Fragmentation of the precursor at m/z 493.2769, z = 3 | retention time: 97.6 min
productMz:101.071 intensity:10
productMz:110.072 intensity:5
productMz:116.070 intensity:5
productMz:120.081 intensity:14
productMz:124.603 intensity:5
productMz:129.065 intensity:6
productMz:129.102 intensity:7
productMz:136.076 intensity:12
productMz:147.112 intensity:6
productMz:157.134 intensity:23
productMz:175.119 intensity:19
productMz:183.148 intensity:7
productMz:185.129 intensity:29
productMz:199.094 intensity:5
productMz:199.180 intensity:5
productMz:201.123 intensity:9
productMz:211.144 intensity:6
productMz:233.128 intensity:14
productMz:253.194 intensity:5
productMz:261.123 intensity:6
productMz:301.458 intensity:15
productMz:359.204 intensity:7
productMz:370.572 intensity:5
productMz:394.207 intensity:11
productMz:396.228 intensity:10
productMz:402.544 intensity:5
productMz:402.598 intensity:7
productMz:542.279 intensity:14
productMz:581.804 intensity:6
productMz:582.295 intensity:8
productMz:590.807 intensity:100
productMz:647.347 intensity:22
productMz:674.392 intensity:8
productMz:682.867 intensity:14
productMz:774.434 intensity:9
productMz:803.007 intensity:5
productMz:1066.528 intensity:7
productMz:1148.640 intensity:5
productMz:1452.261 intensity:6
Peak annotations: y1 +R at 175.119, y3 +PS at 359.204, y6++ +YLR at 396.228, y8++ +YE at 542.279, y9++ +P at 590.807, y9+++ at 394.207, y10++ +L at 647.347, y11++ +A at 682.867, b2 +LA at 185.129, y6-NH3 at 774.434, y8-NH3 at 1066.528, y9-H2O++ at 581.804, y9-NH3++ at 582.295, a2 at 157.134, int LP-CO at 183.148, int LP at 211.144, int PY-CO at 233.128, int PY at 261.123, imm. Y at 136.076
Best hit: LALPYEYLRPSR, probability 99%
Chemical formula: C69H108N18O18 | Precursor mass error: -0.0 ppm | Explained intensity: 70% | Bond coverage: 7 of 11 | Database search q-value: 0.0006 | Precursor neutral mass: 1476.809 Da

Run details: Organism of origin: Sus scrofa domesticus. The proteins had been digested by trypsin. The peptide ions were fragmented by HCD; the mass spectrometer was Q Exactive HF.